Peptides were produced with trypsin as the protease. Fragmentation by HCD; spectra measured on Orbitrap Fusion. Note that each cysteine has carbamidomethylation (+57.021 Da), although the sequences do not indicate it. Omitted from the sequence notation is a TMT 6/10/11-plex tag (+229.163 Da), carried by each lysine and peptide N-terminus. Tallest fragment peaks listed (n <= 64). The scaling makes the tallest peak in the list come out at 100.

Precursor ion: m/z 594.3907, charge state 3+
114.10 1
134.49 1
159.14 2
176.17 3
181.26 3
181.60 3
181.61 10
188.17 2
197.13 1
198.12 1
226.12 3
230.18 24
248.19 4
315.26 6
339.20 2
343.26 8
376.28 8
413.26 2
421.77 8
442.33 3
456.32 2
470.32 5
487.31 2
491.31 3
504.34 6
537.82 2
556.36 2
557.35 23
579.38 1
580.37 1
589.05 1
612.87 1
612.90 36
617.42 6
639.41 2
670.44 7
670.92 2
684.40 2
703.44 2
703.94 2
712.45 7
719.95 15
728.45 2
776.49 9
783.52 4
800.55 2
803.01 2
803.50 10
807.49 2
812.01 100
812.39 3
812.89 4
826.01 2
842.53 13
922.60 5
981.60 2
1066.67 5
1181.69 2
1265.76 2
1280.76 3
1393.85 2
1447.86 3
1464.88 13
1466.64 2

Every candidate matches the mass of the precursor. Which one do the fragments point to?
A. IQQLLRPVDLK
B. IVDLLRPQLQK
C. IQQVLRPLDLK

It is B, IVDLLRPQLQK. Count of matched b and y ions: 5 for A, 16 for B and 4 for C.

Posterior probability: 0.99
Marked peaks:
198.12	internal PQ-CO
226.12	internal PQ
315.26	a1+
339.20	internal PQL
343.26	b1+
376.28	y1+
413.26	y5-NH3++
421.77	y5++
442.33	b2+
470.32	b6++
487.31	y2-NH3+
491.31	y6-NH3++
504.34	y2+
556.36	y7++
557.35	b3+
612.90	y8++
617.42	y3+
639.41	b9++
670.44	b4+
703.44	b10++
703.94	b10++ isotope
719.95	y10++
728.45	y4-NH3+
783.52	b5+
842.53	y5+
922.60	b6-NH3+
981.60	y6-NH3+